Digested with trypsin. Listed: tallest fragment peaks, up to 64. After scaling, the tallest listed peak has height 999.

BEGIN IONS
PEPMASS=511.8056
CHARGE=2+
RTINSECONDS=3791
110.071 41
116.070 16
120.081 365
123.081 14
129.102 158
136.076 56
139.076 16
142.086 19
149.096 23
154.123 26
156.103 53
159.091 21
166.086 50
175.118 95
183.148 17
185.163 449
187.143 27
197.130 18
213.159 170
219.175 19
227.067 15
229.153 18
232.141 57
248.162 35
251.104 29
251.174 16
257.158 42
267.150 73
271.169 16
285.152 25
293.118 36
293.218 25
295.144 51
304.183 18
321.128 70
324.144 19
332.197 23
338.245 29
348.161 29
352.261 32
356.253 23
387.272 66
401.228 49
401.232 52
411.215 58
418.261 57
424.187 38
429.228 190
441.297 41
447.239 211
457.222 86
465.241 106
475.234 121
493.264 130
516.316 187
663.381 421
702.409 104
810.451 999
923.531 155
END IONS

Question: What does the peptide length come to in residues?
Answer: Residue count: 8.

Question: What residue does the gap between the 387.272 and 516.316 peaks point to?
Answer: The gap comes to 129.044. The residue that fits is glutamate (E), residue mass 129.043.

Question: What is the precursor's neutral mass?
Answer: (m/z − 1.00728) × 2 = 1021.597 Da.

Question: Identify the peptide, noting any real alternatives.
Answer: {"VLFFELVR": "99%"}

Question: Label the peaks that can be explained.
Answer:
120.081  imm F
175.118  y1
185.163  a2
213.159  b2
257.158  y2-17
267.150  FF-28 internal
295.144  FF internal
332.197  y5^2
387.272  y3
424.187  FFE internal
516.316  y4
663.381  y5
810.451  y6
923.531  y7